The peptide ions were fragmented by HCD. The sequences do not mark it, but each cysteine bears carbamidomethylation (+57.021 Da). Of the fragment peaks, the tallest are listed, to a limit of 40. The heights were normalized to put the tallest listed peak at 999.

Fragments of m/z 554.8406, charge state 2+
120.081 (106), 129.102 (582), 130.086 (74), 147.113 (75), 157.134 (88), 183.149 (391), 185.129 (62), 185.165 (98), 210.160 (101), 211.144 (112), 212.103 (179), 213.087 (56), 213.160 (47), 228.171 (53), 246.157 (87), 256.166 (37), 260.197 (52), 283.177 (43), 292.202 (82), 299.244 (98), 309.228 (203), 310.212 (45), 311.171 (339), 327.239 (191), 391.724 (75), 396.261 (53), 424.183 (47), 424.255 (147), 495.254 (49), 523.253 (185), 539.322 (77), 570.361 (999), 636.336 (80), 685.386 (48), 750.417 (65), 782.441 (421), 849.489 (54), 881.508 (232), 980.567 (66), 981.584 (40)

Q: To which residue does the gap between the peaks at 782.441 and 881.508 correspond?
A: For a gap of 99.067, the match is valine (V), with residue mass 99.068.

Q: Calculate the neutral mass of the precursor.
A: 1107.667 Da = 2 × (m/z − 1.00728).

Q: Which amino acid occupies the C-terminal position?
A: Residue: lysine (K).

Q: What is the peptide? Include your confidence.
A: KVVPDPNVIK - very high, 99%

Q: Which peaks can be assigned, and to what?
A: 129.10 y1-H2O; 130.09 y1-NH3; 147.11 y1; 185.17 int(VI-CO); 210.16 b2-H2O; 211.14 b2-NH3; 212.10 int(PN); 213.09 int(PD); 213.16 int(VI); 228.17 b2; 260.20 y2; 299.24 a3; 309.23 b3-H2O; 310.21 b3-NH3; 311.17 int(PNV); 327.24 b3; 391.72 y7 2+; 424.18 int(PDPN); 424.26 int(PNVI); 523.25 int(PDPNV); 539.32 b5; 570.36 y5; 636.34 int(PDPNVI); 685.39 y6; 750.42 b7; 782.44 y7; 849.49 b8; 881.51 y8

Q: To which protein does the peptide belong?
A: ATP-dependent RNA helicase DDX19A (DDX19A, Q9NUU7), residues 286 to 295 (not unique: other genes encoding it, 1).

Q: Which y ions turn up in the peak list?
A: y1, y2, y5, y6, y7 and y8.